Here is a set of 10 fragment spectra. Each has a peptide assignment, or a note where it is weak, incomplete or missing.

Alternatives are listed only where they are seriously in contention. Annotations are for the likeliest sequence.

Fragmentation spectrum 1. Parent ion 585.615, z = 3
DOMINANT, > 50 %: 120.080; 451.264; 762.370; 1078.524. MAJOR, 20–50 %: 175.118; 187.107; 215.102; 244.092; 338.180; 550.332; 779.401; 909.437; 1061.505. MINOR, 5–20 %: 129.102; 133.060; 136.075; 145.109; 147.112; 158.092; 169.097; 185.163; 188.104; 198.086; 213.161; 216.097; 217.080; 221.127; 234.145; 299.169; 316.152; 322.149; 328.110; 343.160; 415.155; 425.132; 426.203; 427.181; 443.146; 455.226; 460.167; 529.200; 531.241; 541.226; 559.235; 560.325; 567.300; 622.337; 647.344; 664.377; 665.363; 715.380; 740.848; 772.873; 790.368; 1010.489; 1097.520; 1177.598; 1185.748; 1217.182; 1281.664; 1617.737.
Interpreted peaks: no assignments
Rank 1: no confident match

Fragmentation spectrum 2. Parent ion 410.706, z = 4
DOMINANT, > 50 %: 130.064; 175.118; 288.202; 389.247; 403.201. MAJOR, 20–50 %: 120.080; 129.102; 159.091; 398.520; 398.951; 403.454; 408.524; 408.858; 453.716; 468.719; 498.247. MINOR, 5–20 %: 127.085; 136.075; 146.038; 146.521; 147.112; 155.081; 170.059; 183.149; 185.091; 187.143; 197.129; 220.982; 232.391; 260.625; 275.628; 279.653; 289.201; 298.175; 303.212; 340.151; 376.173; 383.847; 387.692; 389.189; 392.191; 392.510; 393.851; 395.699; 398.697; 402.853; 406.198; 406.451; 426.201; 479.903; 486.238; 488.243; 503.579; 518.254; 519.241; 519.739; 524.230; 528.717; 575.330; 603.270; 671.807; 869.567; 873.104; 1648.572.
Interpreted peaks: 175.118 is y1, 288.202 is y2, 389.247 is y3, 575.330 is y4, 518.254 is y12+++, 185.091 is b2, 298.175 is b3, 468.719 is b8++, 279.653 is y4-NH3++, 524.230 is b9-H2O++, 406.198 is precursor-H2O++++, 406.451 is precursor-NH3++++, 159.091 is immonium W
Rank 1: SPILEETKEWTLR with a calcium ion in place of two protons (+37.947 Da) (unlocalised)
Estimated probability: 0.90

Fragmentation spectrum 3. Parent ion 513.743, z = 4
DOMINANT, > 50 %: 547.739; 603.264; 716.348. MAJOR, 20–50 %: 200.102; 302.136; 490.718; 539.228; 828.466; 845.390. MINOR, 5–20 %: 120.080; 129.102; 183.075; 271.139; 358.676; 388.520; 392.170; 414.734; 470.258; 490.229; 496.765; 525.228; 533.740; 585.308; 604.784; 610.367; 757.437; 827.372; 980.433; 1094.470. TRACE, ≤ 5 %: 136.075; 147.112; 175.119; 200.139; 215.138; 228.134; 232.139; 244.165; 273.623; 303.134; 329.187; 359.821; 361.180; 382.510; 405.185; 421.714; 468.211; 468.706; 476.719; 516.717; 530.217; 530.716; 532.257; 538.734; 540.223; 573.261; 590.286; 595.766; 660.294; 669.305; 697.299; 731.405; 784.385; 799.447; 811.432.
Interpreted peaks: 175.119 is y1, 232.139 is y2, 392.170 is y3, 273.623 is y5++, 603.264 is y6, 302.136 is y6++, 716.348 is y7, 358.676 is y7++, 845.390 is y8, 532.257 is b5, 405.185 is b7++, 980.433 is b9, 490.718 is b9++, 1094.470 is b10, 547.739 is b10++, 827.372 is y8-H2O, 538.734 is b10-H2O++, 539.228 is b10-NH3++, 595.766 is b11-NH3++, 660.294 is b12-NH3++, 200.139 is NI-CO internal, 228.134 is NI internal, 470.258 is NIEL internal, 136.075 is immonium Y
Rank 1: TGVHHYNGNNIELGT[Dehydrated]AC[Carbamidomethyl]GR
Estimated probability: 0.85
Competing matches: something else (0.15)
Chemical formula: C85H130N30O28S | Matched intensity: 59% | Backbone bonds with an ion: 11 of 18 | Source protein: Large ribosomal subunit protein eL30 (rpl-30, Q9XWS4)

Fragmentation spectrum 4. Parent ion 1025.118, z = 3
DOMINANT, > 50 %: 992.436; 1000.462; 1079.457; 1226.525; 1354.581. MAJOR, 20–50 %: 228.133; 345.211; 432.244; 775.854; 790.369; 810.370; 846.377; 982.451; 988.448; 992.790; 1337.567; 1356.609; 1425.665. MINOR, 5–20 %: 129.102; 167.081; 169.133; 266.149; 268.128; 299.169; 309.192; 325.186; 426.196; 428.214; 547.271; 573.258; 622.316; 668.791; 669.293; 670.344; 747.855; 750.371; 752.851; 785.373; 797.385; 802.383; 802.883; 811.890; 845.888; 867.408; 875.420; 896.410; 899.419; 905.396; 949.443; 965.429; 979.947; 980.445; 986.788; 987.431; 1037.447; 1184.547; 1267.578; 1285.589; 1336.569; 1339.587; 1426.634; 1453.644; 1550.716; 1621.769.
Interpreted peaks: 345.211 is y3, 432.244 is y4, 547.271 is y5, 790.369 is y7, 905.396 is y8, 992.436 is y9, 1079.457 is y10, 1226.525 is y11, 1354.581 is y12, 1453.644 is y13, 1550.716 is y14, 775.854 is y14++, 1037.447 is y19++, 228.133 is b2, 299.169 is b3, 428.214 is b4, 670.344 is b6, 785.373 is b7, 899.419 is b8, 1000.462 is b9, 1184.547 is b11, 1285.589 is b12, 129.102 is y1-H2O, 1336.569 is y12-H2O, 1337.567 is y12-NH3, 668.791 is y12-H2O++, 810.370 is y15-H3PO4++, 845.888 is y16-H3PO4++, 896.410 is y17-H3PO4++, 988.448 is y19-H3PO4++, 982.451 is b9-H2O, 1267.578 is b12-H2O, 1425.665 is b14-H3PO4, 1621.769 is b16-H3PO4, 875.420 is b17-H3PO4++, 325.186 is PVQ internal, 669.293 is y12-H2O++ isotope
Rank 1: LNAEKNDNTPSTAS[Phospho]PVQFSSDGWDSPTK
Estimated probability: 0.99
Chemical formula: C127H194N35O52P | Matched intensity: 75% | Backbone bonds with an ion: 20 of 27 | Source protein: Guanyl-specific ribonuclease pgl-3 (pgl-3, G5EBV6)

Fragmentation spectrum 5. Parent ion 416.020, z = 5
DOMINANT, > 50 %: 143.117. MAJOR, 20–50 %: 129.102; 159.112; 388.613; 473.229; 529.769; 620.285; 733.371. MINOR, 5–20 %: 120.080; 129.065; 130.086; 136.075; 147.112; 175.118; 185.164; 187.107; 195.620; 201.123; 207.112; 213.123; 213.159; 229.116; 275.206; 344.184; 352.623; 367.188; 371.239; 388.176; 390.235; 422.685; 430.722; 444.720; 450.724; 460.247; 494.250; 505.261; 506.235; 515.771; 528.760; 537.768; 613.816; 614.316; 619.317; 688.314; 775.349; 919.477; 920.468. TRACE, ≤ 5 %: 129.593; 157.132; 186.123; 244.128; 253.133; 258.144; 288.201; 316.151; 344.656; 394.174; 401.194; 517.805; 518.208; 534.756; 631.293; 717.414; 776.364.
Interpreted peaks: 147.112 is y1, 275.206 is y2, 390.235 is y3, 195.620 is y3++, 505.261 is y4, 253.133 is y4++, 620.285 is y5, 733.371 is y6, 367.188 is y6++, 919.477 is y8, 201.123 is b2, 258.144 is b3, 473.229 is b9++, 529.769 is b10++, 129.102 is y1-H2O, 130.086 is y1-NH3, 129.593 is y2-NH3++, 187.107 is y3-NH3++, 244.128 is y4-H2O++, 613.816 is b12-H2O++, 518.208 is HAHD[Carbamidomethyl] internal, 614.316 is b12-H2O++ isotope
Rank 1: LSGLGHAHD[Carbamidomethyl]LVSVIDDDKK
Estimated probability: 0.30
Competing matches: LSGLGHAH[Carbamidomethyl]DLVSVIDDDKK (0.25); LSGLGH[Carbamidomethyl]AHDLVSVIDDDKK (0.15); something else (0.30)
Localization is not certain.

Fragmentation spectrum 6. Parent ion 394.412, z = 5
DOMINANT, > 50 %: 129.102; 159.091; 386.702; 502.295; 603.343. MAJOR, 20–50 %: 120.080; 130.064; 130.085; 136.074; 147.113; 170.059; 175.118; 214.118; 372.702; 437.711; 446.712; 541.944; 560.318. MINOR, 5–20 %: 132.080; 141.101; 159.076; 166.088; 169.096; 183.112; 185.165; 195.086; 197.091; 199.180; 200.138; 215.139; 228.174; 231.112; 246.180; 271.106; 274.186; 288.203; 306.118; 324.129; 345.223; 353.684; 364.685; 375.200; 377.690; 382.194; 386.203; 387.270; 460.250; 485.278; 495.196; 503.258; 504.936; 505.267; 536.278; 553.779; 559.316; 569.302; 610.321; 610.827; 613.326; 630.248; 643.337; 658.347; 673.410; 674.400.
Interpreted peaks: 147.113 is y1, 246.180 is y2, 569.302 is y4, 353.684 is y5++, 382.194 is y6++, 446.712 is y7++, 503.258 is y8++, 553.779 is y9++, 610.321 is y10++, 504.936 is y13+++, 214.118 is b2, 375.200 is b7++, 129.102 is y1-H2O, 130.085 is y1-NH3, 437.711 is y7-H2O++, 197.091 is b2-NH3, 306.118 is EGH-H2O internal, 324.129 is EGH internal, 505.267 is y13+++ isotope, 610.827 is y10++ isotope
Rank 1: VNLEGHVLTIEGHHE[Carbamidomethyl]VK
Estimated probability: 0.35
Competing matches: VNLEGHVLTIEGHH[Carbamidomethyl]EVK (0.35); something else (0.30)
Localization is not certain.

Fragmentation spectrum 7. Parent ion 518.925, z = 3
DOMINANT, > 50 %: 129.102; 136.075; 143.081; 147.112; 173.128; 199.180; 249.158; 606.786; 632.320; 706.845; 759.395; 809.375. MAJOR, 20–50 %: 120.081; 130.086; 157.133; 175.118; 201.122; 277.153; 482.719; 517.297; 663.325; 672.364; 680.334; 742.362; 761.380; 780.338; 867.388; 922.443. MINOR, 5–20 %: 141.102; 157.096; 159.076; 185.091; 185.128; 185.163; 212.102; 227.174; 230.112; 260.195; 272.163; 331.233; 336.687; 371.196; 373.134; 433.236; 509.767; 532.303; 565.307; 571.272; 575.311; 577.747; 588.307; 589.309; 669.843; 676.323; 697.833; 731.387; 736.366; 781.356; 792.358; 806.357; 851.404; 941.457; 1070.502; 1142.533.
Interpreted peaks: 147.112 is y1, 260.195 is y2, 331.233 is y3, 517.297 is y5, 632.320 is y6, 731.387 is y7, 1070.502 is y10, 571.272 is y11++, 606.786 is y12++, 663.325 is y13++, 706.845 is y14++, 742.362 is y15++, 143.081 is b2, 230.112 is b3, 129.102 is y1-H2O, 130.086 is y1-NH3, 697.833 is y14-H2O++, 212.102 is b3-H2O, 806.357 is b9-H2O, 373.134 is DGEA internal
Rank 1: AASLAAESTVDGEAIK with a sodium ion in place of a proton (+21.982 Da); the site is not settled
Estimated probability: 0.90
Source protein: Tetratricopeptide SHNi-TPR domain-containing protein (nasp-2, O17687)

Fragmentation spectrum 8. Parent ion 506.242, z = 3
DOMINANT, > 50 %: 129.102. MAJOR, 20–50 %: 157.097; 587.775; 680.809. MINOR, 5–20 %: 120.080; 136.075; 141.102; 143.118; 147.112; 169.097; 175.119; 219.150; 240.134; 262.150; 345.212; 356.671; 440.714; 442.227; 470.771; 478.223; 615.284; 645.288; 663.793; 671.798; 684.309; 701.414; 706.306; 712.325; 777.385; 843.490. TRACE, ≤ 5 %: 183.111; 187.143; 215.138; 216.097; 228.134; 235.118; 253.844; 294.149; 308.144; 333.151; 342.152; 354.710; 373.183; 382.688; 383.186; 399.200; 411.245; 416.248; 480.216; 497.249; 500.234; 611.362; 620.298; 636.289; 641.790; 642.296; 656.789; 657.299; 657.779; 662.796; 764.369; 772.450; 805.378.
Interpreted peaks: 175.119 is y1, 262.150 is y2, 478.223 is y4, 615.284 is y5, 308.144 is y5++, 712.325 is y6, 356.671 is y6++, 645.288 is y12++, 680.809 is y13++, 157.097 is b2, 228.134 is b3, 706.306 is b8, 805.378 is b9, 671.798 is b14++, 373.183 is y3-H2O, 636.289 is y12-H2O++, 662.796 is b14-H2O++, 129.102 is a2, 777.385 is a9, 500.234 is precursor-H2O+++, 235.118 is PH internal
Rank 1: GVADGGINVPHSESR with a sodium ion in place of a proton (+21.982 Da) (unlocalised)
Estimated probability: 0.90
Source protein: Large ribosomal subunit protein uL18 (rpl-5, P49405)

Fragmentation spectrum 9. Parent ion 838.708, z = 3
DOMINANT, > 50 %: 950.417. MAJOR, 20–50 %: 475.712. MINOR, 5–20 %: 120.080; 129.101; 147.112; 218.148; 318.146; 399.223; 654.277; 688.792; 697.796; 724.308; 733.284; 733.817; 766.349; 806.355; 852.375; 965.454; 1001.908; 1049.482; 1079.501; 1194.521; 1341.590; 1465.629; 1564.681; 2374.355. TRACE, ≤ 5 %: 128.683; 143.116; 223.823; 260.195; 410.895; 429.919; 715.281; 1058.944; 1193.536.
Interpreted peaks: 147.112 is y1, 218.148 is y2, 766.349 is y7, 475.712 is y9++, 1049.482 is y10, 1001.908 is y19++, 399.223 is b4, 950.417 is b9, 1465.629 is b14, 1564.681 is b15, 129.101 is y1-H2O, 143.116 is a2
Rank 1: LGLDIGDDEIEDSAVPSSC[Carbamidomethyl]TAEAK plus a sodium ion in place of a proton (+21.982 Da), site not determined
Estimated probability: 0.40
Competing matches: something else (0.60)

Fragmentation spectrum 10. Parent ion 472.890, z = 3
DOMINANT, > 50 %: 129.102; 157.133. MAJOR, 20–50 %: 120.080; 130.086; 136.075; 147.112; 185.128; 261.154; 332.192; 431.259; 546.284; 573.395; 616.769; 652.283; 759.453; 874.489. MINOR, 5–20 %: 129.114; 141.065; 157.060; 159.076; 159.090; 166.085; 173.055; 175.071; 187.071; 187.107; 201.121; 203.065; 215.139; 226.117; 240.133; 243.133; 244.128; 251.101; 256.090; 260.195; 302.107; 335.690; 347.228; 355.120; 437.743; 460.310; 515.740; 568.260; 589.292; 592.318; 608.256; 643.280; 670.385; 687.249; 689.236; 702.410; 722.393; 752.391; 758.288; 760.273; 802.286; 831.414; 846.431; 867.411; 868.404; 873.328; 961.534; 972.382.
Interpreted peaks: 147.112 is y1, 261.154 is y2, 332.192 is y3, 431.259 is y4, 546.284 is y5, 867.411 is y8, 515.740 is y9++, 616.769 is y11++, 652.283 is y12++, 185.128 is b2, 687.249 is b6, 758.288 is b7, 129.102 is y1-H2O, 130.086 is y1-NH3, 244.128 is y2-NH3, 608.256 is y11-NH3++, 643.280 is y12-H2O++, 157.133 is a2, 141.065 is AS-H2O internal, 159.076 is AS internal, 175.071 is SD-CO internal, 203.065 is SD internal, 136.075 is immonium Y
Rank 1: LASDYDALDVANK with a sodium ion in place of a proton (+21.982 Da); the site is not settled
Estimated probability: 0.90
Source protein: Large ribosomal subunit protein uL23B (rpl-23A.2, Q20647)

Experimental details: Material from Caenorhabditis elegans was analysed. Sample details: material: embryos; treatment: heat stress (26 °C); extract: GFP-Trap immunoprecipitation. Protease: trypsin. Which instrument and fragmentation? Orbitrap Exploris 480 and HCD.